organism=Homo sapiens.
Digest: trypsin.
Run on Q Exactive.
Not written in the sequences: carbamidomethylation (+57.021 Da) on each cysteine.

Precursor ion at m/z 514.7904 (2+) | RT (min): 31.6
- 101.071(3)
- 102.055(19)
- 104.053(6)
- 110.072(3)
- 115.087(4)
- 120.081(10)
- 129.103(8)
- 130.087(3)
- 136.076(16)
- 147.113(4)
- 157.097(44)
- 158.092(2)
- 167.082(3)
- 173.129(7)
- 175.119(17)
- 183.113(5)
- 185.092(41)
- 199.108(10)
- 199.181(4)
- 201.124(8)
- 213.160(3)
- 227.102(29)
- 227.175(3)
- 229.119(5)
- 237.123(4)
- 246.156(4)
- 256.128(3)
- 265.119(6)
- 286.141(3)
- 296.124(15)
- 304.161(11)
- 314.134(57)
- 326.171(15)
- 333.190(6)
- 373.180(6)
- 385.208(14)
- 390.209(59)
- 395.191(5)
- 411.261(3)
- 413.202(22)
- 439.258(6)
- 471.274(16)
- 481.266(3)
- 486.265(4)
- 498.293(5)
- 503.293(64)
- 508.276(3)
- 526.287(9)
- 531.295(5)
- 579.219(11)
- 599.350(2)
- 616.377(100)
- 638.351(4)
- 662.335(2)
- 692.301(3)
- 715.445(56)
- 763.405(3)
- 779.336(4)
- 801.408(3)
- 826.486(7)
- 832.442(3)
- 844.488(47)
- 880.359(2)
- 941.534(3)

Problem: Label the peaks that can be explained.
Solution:
ion	m/z
immonium E	102.06
a2	157.10
y1-NH3	158.09
b2-H2O	167.08
y1	175.12
b2	185.09
int(PE-CO)	199.11
int(LL-CO)	199.18
int(EV-CO)	201.12
int(VL)	213.16
int(PE)	227.10
int(LL)	227.18
int(EV)	229.12
y2	246.16
a3	286.14
b3-H2O	296.12
b3	314.13
int(PEV)	326.17
y3	333.19
y4-NH3	373.18
a4	385.21
y4	390.21
b4-H2O	395.19
b4	413.20
int(PEVL)	439.26
y9++	471.27
y5-NH3	486.27
a5	498.29
y5	503.29
b5-H2O	508.28
b5	526.29
y6-NH3	599.35
y6	616.38
y7	715.45
y8	844.49
y9	941.53

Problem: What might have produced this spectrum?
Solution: SPEVLLGSAR
ID confidence: 0.99

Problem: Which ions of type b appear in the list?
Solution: b2, b3, b4 and b5.

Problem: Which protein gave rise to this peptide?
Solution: Cyclin-dependent kinase 1 (CDK1, P06493), residues 171 to 180.